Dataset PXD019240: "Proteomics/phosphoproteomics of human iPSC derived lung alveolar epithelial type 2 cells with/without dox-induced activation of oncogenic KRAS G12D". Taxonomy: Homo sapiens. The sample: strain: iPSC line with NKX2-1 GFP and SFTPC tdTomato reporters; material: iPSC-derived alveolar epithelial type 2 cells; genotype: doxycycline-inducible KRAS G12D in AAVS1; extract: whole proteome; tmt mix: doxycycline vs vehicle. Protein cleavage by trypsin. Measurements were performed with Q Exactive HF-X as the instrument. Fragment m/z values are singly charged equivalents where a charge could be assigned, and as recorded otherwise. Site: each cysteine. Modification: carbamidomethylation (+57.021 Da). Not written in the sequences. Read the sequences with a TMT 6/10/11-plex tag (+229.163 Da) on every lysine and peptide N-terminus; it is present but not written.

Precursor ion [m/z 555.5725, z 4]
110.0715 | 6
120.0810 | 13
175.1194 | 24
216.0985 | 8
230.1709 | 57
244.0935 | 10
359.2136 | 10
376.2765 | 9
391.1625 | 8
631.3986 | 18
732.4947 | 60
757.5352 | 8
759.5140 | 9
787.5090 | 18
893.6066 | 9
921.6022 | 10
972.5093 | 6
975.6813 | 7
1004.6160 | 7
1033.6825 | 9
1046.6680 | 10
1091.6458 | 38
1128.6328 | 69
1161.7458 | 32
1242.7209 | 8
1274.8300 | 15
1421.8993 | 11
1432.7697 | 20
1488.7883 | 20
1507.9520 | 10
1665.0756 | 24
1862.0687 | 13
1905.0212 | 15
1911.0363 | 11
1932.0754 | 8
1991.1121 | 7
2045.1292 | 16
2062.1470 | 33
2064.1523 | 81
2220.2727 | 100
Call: EAKPDELMDSKLR
Assignment confidence: low, 60%
Competing matches: EAKPEDLMDSKLR (very low, 20%)
More than one peptide fits the precursor and some of the fragments.
Precursor neutral mass: 2218.261 Da
Assignments, taking the likeliest candidate: 175.1194 is y1 | 732.4947 is y4 | 1091.6458 is y7 | 1432.7697 is y10 | 359.2136 is b1 | 787.5090 is b3 | 1128.6328 is b6 | 1932.0754 is b11 | 759.5140 is a3 | 230.1709 is tag ion